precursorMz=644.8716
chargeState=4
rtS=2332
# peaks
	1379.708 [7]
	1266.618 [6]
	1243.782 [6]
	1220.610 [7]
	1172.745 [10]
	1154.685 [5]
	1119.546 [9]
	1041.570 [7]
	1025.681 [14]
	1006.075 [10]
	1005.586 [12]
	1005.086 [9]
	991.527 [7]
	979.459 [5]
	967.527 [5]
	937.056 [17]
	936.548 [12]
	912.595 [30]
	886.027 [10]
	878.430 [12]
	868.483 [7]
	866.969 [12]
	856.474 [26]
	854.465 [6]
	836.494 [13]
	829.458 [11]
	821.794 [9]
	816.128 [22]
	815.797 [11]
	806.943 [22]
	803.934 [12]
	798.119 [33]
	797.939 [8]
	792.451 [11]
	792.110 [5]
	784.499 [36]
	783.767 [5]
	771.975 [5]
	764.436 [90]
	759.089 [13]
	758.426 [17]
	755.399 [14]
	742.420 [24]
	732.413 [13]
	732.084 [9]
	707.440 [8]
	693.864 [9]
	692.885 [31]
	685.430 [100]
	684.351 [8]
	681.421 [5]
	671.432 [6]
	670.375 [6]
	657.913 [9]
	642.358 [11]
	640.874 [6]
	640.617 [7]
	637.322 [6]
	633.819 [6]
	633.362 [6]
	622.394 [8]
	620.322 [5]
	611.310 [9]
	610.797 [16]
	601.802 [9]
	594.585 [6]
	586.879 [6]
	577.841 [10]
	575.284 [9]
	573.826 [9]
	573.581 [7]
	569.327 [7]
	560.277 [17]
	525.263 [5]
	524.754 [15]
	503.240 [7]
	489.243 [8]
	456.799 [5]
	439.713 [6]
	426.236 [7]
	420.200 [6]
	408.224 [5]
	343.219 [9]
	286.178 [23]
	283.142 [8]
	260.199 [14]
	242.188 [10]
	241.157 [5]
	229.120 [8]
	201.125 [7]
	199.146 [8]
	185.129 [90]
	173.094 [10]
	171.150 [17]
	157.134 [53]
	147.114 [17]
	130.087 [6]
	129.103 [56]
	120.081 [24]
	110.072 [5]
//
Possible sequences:
1. IATPGQHTVEEVAAFLKVPAASVIK	99%
Precursor mass error: +7.7 ppm | Matched intensity: 60% | Cleavages seen: 19 of 24 | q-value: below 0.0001 | Protein: Proline--tRNA ligase (proS, A0A4P6HQB2) | Position in protein: 255-279 | Precursor neutral mass: 2575.457 Da | Stretches of unproven order: G5-Q6, P19-V23
Marked peaks: y7 685.430, y22^3 764.436, b2 185.129, y1-H2O 129.103, a2 157.134, y8 784.499, y23^3 798.119, y9 912.595, Imm-F 120.081, b3 286.178, y1 147.114, y18^2 iso1 937.056, y10 1025.681, y2 260.199, y16^2 836.494, y21^3 iso1 732.413, y19^2 iso1 1005.586, y18^2 936.548, y17^2 886.027, y11 1172.745, AT internal 173.094, y2-H2O 242.188, y7^2 343.219, y13^2 657.913, y19^2 1005.086, y24^3 821.794, y21^3 732.084, b14-H2O^2 693.864, y12^2 622.394, VE internal 229.120, PGQ internal 283.142, y14^2 707.440, PAASV internal 426.236, y22^4 573.581, TV internal 201.125, precursor-NH3^4 640.617, y11^2 586.879, y1-NH3 130.087, y12 1243.782, PGQH internal 420.200, precursor-NH3^4 iso1 640.874, y15^2 771.975, PGQHTV internal 620.322, Imm-H 110.072, y9^2 456.799

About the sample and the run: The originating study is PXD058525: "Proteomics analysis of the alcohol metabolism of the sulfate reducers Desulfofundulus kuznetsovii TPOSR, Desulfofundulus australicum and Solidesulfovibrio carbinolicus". Experimental condition: material: cells; genotype: wild type; treatment: electron donor: ethanol; dose: 20 mM; medium: sulfate basal medium with cobalt and vitamin B12; time: mid-exponential phase. The protease used was trypsin. Spectra were acquired by HCD fragmentation; the instrument was Orbitrap Exploris 480.